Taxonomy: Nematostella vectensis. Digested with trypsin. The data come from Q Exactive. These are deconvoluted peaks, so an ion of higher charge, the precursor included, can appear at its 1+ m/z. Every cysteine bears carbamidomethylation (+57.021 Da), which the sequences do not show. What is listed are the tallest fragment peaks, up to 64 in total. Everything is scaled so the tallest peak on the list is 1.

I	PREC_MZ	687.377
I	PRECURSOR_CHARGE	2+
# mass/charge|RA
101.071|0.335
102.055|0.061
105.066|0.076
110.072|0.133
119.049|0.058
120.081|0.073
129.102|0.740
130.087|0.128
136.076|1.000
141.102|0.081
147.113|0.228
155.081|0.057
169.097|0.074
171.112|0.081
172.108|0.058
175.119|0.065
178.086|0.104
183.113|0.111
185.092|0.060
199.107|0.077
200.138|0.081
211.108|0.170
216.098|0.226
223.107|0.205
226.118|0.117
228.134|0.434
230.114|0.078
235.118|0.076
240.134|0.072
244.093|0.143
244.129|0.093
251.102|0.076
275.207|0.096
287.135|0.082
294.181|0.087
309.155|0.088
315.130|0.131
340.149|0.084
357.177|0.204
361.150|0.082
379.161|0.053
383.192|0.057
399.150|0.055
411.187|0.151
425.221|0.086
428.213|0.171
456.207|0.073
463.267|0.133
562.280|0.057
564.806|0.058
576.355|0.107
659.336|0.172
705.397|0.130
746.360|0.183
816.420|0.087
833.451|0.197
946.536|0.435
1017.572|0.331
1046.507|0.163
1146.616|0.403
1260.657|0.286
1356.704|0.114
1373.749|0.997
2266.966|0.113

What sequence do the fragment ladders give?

With a charge of 2+, the precursor at m/z 687.377 amounts to 1372.739 Da as a neutral molecule.

y series, reading in from the C-terminus, initial value water plus a proton (19.018):
y1 147.113: +128.095 = K
y2 275.207: +128.094 = K
y4 463.267: +188.060 = tentatively G + M, or S + T, order unknown
y5 576.355: +113.088 = L/I
y6 705.397: +129.042 = E
y7 833.451: +128.054 = Q
y8 946.536: +113.085 = L/I
y9 1017.572: +71.036 = A
y10 1146.616: +129.044 = E
y11 1260.657: +114.041 = N
How far from the last y ion to MH+? 113.09 = L/I

b-ion ladder, read starting at the N-terminus, from a single proton (1.007):
b2 228.134: +227.127 = tentatively A + R, or L/I + N, or Q + V, order unknown
b3 357.177: +129.043 = E
b4 428.213: +71.036 = A

From these steps alone: LNEALQEL[188.060]KK. Mass does not tell L from I, so L stands for either.

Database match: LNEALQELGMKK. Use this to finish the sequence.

188.060 Da is GM, whose residues add up to 188.062.
Its calculated mass is 1372.738 Da, and the precursor gives 1372.739.

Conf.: 0.99
Explained peaks:
y1	147.113
y2	275.207
y4	463.267
y5	576.355
y6	705.397
y7	833.451
y8	946.536
y9	1017.572
y10	1146.616
y11	1260.657
b2	228.134
b3	357.177
b4	428.213
y1-H2O	129.102
y1-NH3	130.087
y7-NH3	816.420
y10-H2O++	564.806
b2-NH3	211.108
b3-NH3	340.149
b4-NH3	411.187
a2	200.138
parent	1373.749
NEA internal	315.130
imm(Q)	101.071
imm(E)	102.055